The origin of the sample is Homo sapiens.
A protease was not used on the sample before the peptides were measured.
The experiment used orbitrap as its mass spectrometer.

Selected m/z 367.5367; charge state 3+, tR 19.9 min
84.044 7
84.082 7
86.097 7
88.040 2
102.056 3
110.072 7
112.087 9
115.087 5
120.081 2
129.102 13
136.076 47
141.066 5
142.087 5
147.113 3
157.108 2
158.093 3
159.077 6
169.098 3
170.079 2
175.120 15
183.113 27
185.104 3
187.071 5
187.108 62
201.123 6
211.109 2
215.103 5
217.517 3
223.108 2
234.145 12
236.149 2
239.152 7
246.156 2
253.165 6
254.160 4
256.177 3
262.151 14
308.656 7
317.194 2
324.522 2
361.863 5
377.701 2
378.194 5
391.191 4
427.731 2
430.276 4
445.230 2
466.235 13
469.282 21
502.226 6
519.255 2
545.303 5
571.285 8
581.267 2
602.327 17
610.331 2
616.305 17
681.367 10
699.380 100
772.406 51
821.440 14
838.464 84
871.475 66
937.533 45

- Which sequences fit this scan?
  1) YVHRDLAAR - high

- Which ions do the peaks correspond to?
  y1: 175.12
y2: 246.16
y3: 317.19
y4: 430.28
y5: 545.30
y7: 838.46
y8: 937.53
y1-H2O: 157.11
y1-NH3: 158.09
y7-NH3: 821.44
prec-NH3^3+: 361.86
imm L/I: 86.10
imm D: 88.04
imm H: 110.07
imm R-NH3: 112.09
imm Y: 136.08

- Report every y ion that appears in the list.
  y1, y2, y3, y4, y5, y7 and y8.